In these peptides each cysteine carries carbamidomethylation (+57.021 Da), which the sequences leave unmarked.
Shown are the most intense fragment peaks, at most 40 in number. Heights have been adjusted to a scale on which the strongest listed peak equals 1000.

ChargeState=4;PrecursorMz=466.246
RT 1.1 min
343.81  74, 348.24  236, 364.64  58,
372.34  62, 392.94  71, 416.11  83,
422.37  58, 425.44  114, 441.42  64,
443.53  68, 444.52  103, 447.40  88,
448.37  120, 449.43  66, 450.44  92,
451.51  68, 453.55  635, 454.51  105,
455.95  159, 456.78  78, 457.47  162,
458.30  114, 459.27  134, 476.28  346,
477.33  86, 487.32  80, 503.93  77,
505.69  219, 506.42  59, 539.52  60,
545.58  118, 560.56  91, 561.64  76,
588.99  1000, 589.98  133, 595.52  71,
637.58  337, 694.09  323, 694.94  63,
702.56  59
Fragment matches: y3 = 348.24, b11^3+ = 425.44, y4-NH3 = 459.27, y4 = 476.28, y4 isotope = 477.33, b8^2+ = 503.93, y14^3+ = 545.58, b9^2+ = 560.56, b10^2+ = 588.99, b11^2+ = 637.58, b12^2+ = 694.09
Peptide call: VEGLHWHFIGPLQSNK, probability 0.90
Modified residues: none | Elemental formula: C87H128N24O22 | Monoisotopic mass: 1860.9635 Da | Matched intensity: 48% | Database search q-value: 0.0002 | Order not fixed by the main ion series: V1-E2, G3-F8, S14-K16

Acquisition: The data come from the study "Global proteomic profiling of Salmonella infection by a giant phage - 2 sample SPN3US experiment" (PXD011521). The proteins underwent trypsin digestion. Instrument of acquisition: LTQ Orbitrap Velos. The fragment scans are low resolution (about ±0.5 m/z).